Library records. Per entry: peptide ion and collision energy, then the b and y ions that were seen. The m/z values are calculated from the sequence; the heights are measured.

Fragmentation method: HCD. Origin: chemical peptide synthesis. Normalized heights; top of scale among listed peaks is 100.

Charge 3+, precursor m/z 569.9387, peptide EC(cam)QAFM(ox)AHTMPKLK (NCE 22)
(147.113, 4) [y1];
(260.197, 2) [y2];
(290.081, 11) [b2];
(427.749, 2) [y7 2+];
(463.268, 6) [y8 2+];
(485.345, 4) [y4];
(536.786, 36) [y9 2+];
(610.320, 77) [y10 2+];
(645.839, 100) [y11 2+];
(709.868, 79) [y12 2+];
(717.433, 3) [y6];
(781.352, 2) [b13 2+];
(789.883, 11) [y13 2+]

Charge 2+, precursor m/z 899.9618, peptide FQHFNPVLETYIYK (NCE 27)
(147.113, 6) [y1];
(276.134, 8) [b2];
(310.176, 23) [y2];
(413.193, 44) [b3];
(423.260, 6) [y3];
(560.262, 20) [b4];
(586.324, 3) [y4];
(674.305, 34) [b5];
(687.371, 10) [y5];
(762.398, 100) [y12 2+];
(816.414, 12) [y6];
(826.428, 2) [y13 2+];
(870.426, 7) [b7];
(929.498, 7) [y7];
(983.510, 6) [b8];
(1028.566, 2) [y8];
(1112.552, 7) [b9];
(1125.619, 51) [y9];
(1239.662, 40) [y10];
(1376.663, 6) [b11];
(1386.730, 27) [y11];
(1489.747, 6) [b12];
(1523.789, 8) [y12]

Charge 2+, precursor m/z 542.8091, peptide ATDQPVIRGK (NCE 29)
(147.113, 3) [y1];
(173.092, 17) [b2];
(204.134, 2) [y2];
(288.119, 5) [b3];
(335.224, 6) [y6 2+];
(360.235, 7) [y3];
(399.253, 3) [y7 2+];
(416.178, 8) [b4];
(456.767, 9) [y8 2+];
(473.319, 6) [y4];
(507.291, 7) [y9 2+];
(513.230, 1) [b5];
(572.388, 5) [y5];
(612.299, 1) [b6];
(669.441, 100) [y6];
(725.383, 1) [b7];
(797.499, 9) [y7];
(881.484, 1) [b8];
(912.526, 14) [y8];
(938.505, 1) [b9]

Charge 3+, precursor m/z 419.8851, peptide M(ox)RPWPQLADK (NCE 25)
(147.113, 28) [y1];
(223.634, 4) [y4 2+];
(262.140, 40) [y2];
(294.142, 23) [b4 2+];
(304.144, 10) [b2];
(333.177, 26) [y3];
(336.190, 60) [y6 2+];
(342.668, 13) [b5 2+];
(406.697, 11) [b6 2+];
(429.229, 1) [y7 2+];
(446.261, 55) [y4];
(463.239, 3) [b7 2+];
(555.806, 3) [y9 2+];
(574.320, 26) [y5];
(587.276, 100) [b4];
(671.372, 48) [y6];
(812.387, 9) [b6]

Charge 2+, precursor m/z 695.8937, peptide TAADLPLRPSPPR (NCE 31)
(173.092, 24) [b2];
(175.119, 11) [y1];
(244.129, 2) [b3];
(359.156, 7) [b4];
(369.224, 2) [y3];
(460.277, 6) [y8 2+];
(472.240, 2) [b5];
(516.819, 100) [y9 2+];
(553.309, 8) [y5];
(574.333, 1) [y10 2+];
(838.478, 4) [b8];
(919.547, 2) [y8];
(1022.563, 4) [b10];
(1216.668, 2) [b12]

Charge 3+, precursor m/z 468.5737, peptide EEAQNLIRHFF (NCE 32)
(166.086, 71) [y1];
(259.092, 9) [b2];
(313.155, 65) [y2];
(360.203, 14) [y5 2+];
(416.745, 24) [y6 2+];
(450.214, 24) [y3];
(473.767, 76) [y7 2+];
(537.796, 30) [y8 2+];
(573.314, 72) [y9 2+];
(606.315, 72) [y4];
(719.399, 100) [y5];
(832.483, 52) [y6];
(946.526, 96) [y7]

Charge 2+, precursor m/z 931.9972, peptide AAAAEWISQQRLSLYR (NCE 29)
(175.119, 100) [y1];
(214.119, 40) [b3];
(285.156, 23) [b4];
(338.182, 17) [y2];
(414.198, 24) [b5];
(600.278, 24) [b6];
(651.382, 17) [y5];
(713.362, 16) [b7];
(725.402, 60) [y11 2+];
(896.479, 22) [y15 2+];
(1688.875, 31) [b15]

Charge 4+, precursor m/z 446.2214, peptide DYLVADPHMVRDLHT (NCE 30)
(120.066, 13) [y1];
(129.066, 1) [y2 2+];
(257.124, 9) [y2];
(279.098, 32) [b2];
(336.840, 4) [y8 3+];
(369.191, 34) [y9 3+];
(370.208, 8) [y3];
(392.182, 7) [b3];
(436.226, 5) [y7 2+];
(464.235, 2) [y12 3+];
(491.250, 3) [b4];
(504.756, 25) [y8 2+];
(553.282, 100) [y9 2+];
(610.796, 7) [y10 2+];
(641.337, 5) [y5];
(646.314, 43) [y11 2+];
(695.848, 10) [y12 2+];
(740.405, 7) [y6];
(752.390, 3) [y13 2+];
(871.445, 11) [y7];
(1008.504, 3) [y8]

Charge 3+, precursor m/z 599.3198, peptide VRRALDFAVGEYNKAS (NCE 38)
(106.050, 10) [y1];
(177.087, 4) [y2];
(206.643, 2) [b3 2+];
(298.703, 2) [b5 2+];
(305.182, 8) [y3];
(356.217, 100) [b6 2+];
(429.751, 13) [b7 2+];
(465.269, 27) [b8 2+];
(514.804, 16) [b9 2+];
(543.314, 26) [b10 2+];
(596.399, 2) [b5];
(607.836, 86) [b11 2+];
(689.367, 16) [b12 2+];
(711.426, 10) [b6];
(746.389, 27) [b13 2+];
(770.891, 6) [y14 2+];
(929.532, 4) [b8];
(1214.664, 3) [b11]